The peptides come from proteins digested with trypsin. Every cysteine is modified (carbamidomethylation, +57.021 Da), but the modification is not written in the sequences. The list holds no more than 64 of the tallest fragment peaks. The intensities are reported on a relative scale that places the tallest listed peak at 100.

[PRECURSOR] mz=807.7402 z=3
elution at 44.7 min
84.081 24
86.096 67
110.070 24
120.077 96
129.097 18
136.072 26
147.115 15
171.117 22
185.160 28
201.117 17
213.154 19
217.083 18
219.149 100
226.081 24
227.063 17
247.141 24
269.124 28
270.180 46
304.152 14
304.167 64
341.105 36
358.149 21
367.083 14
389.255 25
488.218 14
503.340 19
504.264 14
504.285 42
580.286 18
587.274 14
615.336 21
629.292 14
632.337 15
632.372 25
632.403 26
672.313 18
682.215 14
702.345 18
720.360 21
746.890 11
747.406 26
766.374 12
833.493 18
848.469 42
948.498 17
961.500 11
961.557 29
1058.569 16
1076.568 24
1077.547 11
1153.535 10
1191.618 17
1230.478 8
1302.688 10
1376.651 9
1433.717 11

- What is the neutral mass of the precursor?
  In daltons, 2420.199, from (m/z − 1.00728) × 3.

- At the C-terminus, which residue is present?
  Lysine, i.e. K.

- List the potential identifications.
  FVGLVIDEDNQDDLTDERISK
Certainty: 99%

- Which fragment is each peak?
  84.081 is K-NH3 immonium, 86.096 is L/I immonium, 120.077 is a1, 147.115 is y1, 171.117 is int GL, 217.083 is int TD, 219.149 is a2, 247.141 is b2, 270.180 is int VGL, 304.167 is b3, 503.340 is y4, 587.274 is y10-H2O++, 615.336 is y5-NH3, 632.372 is y5, 747.406 is y6, 766.374 is y13-NH3++, 848.469 is y7, 961.557 is y8, 1058.569 is y9-H2O, 1076.568 is y9, 1191.618 is y10, 1433.717 is y12

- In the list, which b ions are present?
  b2 and b3.

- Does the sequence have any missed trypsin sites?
  1 in total, after R18.

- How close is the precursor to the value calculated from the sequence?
  The mass error is +11.6 ppm, as the calculated m/z is 807.7308.

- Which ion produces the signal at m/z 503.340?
  Assignment for m/z 503.340: y4, i.e. the last 4 residues (RISK), charge 1+.